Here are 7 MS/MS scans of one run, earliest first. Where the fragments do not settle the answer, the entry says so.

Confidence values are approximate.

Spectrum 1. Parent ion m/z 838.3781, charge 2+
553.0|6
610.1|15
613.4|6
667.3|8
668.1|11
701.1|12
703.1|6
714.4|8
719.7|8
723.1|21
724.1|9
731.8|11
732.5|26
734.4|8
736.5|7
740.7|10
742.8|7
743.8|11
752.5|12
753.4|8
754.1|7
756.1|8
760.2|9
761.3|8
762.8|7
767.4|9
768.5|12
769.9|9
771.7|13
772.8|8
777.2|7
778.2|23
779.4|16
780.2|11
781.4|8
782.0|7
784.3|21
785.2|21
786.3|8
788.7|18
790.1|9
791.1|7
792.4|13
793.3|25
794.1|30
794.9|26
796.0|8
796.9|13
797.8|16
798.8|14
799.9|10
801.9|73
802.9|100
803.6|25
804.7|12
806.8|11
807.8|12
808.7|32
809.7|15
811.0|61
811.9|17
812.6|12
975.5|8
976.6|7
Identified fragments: 732.5 (y7); 975.5 (y8); 553.0 (y9 2+); 667.3 (y11 2+); 613.4 (y6-H2O); 976.6 (y8 iso1)
Call: VIEDNEY(ph)TAREGAK with an M+1 precursor
P(correct): 70%
Runners-up: VIEDNEYT(ph)AREGAK with an M+1 precursor (prob. 5%)

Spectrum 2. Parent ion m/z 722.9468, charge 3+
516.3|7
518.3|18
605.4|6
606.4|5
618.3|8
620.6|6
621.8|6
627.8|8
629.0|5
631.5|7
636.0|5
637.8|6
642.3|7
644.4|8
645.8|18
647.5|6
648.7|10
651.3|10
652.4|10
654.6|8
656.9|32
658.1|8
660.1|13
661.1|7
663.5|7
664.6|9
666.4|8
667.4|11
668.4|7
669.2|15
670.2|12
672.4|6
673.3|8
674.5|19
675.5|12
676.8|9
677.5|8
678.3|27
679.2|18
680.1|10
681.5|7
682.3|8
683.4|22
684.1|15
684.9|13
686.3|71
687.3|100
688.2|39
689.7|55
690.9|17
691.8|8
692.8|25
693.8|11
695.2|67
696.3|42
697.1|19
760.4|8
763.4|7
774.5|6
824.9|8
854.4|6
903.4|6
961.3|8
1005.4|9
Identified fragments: no ion series assigned
Call: no confident match

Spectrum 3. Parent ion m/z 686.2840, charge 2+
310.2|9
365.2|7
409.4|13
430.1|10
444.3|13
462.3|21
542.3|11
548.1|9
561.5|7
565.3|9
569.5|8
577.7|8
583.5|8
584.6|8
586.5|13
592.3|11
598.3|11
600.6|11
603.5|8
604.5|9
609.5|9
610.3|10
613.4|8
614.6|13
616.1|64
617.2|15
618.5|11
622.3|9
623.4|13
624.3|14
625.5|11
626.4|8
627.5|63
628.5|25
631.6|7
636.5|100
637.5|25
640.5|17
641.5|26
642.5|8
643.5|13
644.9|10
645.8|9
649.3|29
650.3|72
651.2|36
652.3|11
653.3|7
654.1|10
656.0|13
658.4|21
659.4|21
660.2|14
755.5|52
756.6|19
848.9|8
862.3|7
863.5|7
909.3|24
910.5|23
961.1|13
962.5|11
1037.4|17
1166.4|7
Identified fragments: 462.3 (y4); 658.4 (y6); 755.5 (y7); 616.1 (b5); 909.3 (b8); 1037.4 (b9); 1166.4 (b10); 598.3 (b5-H2O); 617.2 (b5 iso1); 756.6 (y7 iso1)
Call: ADGY(ph)EPPVQESV with an M+1 precursor
P(correct): 99%
Runners-up: none close
Chemical formula: C56H84N13O25P
Theoretical neutral mass: 1369.5439 Da
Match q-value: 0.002
Species: Homo sapiens

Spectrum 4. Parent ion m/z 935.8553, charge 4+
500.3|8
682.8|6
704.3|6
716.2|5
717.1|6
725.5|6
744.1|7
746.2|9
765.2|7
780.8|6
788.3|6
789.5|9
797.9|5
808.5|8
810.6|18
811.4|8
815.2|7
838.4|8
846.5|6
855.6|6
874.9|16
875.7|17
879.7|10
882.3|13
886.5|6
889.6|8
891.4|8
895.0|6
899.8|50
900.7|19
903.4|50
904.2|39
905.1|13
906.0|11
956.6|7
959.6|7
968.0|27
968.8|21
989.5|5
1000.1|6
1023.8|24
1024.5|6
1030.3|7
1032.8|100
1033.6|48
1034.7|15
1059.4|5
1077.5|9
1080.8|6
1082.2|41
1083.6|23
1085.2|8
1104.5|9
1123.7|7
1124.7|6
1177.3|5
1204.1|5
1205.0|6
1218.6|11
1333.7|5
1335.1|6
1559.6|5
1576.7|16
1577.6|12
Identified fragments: 746.2 (y13 2+); 810.6 (y14 2+); 874.9 (y15 2+); 903.4 (y16 2+); 968.0 (y17 2+); 1032.8 (y18 2+); 1082.2 (y19 2+); 879.7 (y22 3+); 500.3 (b4); 744.1 (b6); 1218.6 (b10); 1576.7 (b12); 1577.6 (b12 iso1)
Call: EEIQDEEDDDDY(ph)VEEGEEEEEEEEGGLRGEK with an M+2 precursor
P(correct): 90%
Runners-up: none close
Chemical formula: C146H217N36O77P
Theoretical neutral mass: 3737.3909 Da
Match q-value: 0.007
Species: Homo sapiens

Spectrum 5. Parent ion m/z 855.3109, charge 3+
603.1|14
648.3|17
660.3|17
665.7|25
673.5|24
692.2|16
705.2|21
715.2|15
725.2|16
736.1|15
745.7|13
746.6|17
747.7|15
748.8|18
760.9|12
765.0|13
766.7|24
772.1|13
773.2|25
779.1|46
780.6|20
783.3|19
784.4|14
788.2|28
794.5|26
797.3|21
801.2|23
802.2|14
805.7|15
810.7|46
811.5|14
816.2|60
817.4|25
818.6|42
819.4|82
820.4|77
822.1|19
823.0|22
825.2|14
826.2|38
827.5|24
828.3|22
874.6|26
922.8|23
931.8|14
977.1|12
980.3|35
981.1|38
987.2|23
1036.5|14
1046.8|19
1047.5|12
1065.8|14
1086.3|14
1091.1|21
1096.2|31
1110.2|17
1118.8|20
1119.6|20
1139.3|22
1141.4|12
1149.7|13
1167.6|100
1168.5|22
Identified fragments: 648.3 (y5); 922.8 (y15 2+); 980.3 (y16 2+); 1167.6 (y20 2+); 760.9 (b15-H3PO4 2+); 1086.3 (b19 2+ or y18-H2O 2+)
Call: DLGSTEDGDGT(ph)DDFLT(ph)DKEDEK with an M+2 precursor
P(correct): 30%
Runners-up: DLGST(ph)EDGDGTDDFLT(ph)DKEDEK with an M+2 precursor (prob. 10%); DLGS(ph)TEDGDGTDDFLT(ph)DKEDEK with an M+2 precursor (prob. 10%)

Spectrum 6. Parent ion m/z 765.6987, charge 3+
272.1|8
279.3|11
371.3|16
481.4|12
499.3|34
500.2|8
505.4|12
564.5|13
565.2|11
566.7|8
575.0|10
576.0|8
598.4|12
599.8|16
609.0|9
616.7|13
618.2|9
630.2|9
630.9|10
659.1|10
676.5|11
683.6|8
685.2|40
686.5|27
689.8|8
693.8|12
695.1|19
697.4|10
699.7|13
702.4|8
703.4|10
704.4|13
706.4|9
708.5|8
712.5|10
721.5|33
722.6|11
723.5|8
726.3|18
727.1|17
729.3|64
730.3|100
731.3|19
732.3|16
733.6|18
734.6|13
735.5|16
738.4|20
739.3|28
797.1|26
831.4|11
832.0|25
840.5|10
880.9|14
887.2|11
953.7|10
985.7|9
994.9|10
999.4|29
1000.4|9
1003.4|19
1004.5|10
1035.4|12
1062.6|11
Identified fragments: 272.1 (y2); 371.3 (y3); 499.3 (y4); 598.4 (y5); 685.2 (y6); 887.2 (y15 2+); 738.4 (y7-H2O); 730.3 (b7-H2O); 999.4 (y8 or y17 2+); 731.3 (b7-H2O iso1)
Call: QPAPKPEPSFSEY(ph)ASVQVPR with an M+1 precursor
P(correct): 60%
Runners-up: QPAPKPEPSFS(ph)EYASVQVPR with an M+1 precursor (prob. 20%); QPAPKPEPS(ph)FSEYASVQVPR with an M+1 precursor (prob. 10%)
Species: Homo sapiens

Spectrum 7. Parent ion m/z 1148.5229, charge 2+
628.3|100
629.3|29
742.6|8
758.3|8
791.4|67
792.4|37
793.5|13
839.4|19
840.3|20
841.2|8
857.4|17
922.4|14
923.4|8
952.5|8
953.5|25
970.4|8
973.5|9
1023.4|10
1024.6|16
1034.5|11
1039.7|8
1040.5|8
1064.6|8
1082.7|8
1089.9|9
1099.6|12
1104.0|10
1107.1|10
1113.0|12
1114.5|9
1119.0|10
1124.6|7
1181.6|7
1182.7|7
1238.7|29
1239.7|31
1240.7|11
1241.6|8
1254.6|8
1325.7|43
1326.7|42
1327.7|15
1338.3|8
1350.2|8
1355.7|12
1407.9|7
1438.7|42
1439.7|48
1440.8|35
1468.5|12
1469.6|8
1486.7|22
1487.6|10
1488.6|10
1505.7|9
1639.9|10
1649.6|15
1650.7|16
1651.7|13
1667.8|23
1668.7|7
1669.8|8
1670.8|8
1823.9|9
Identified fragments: 628.3 (y6); 791.4 (y7); 922.4 (y8); 1124.6 (y10); 1181.6 (y11); 1238.7 (y12); 1325.7 (y13); 1438.7 (y14); 1823.9 (y18); 758.3 (b6); 857.4 (b7); 970.4 (b8); 1114.5 (b10); 1667.8 (b15); 839.4 (b7-H2O); 840.3 (b7-NH3); 952.5 (b8-H2O); 953.5 (b8-NH3); 1040.5 (b9-NH3); 1254.6 (b12-H2O); 1355.7 (b13-H2O); 1486.7 (b14-H2O); 629.3 (y6 iso1); 792.4 (y7 iso1); 841.2 (b7-NH3 iso1); 923.4 (y8 iso1); 1326.7 (y13 iso1); 1668.7 (b15 iso1)
Call: DLY(ph)ANTVLSGGTTMYPGIADR with an M+1 precursor
P(correct): 99%
Runners-up: none close
Chemical formula: C96H152N25O36PS
Theoretical neutral mass: 2294.0290 Da
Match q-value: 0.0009

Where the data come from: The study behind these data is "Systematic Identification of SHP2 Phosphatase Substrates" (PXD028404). The origin of the sample is Homo sapiens. The study identifies direct substrates of the tyrosine phosphatase SHP2 (PTPN11) by combining three phosphoproteomic experiments in SHP2-knockout HEK293 cells re-expressing wild-type or substrate-trapping (C459S/D425A) SHP2 after EGF stimulation. The experiments are pull-down of the trapping mutant complex, global phosphotyrosine profiling, and an in vitro dephosphorylation assay of vanadate-released trapped substrates. DOK1 pull-downs were used for validation. The sample: strain: HEK293 SHP2 knockout; material: cells; genotype: wild-type SHP2; treatment: EGF; extract: global, PT66 phosphotyrosine antibody and PolyMAC enrichment. The protein sample was treated with trypsin for digestion. The fragmentation method was CID, and the measurements were made on LTQ Orbitrap Velos. Expect fragment mass errors of up to 0.5 m/z.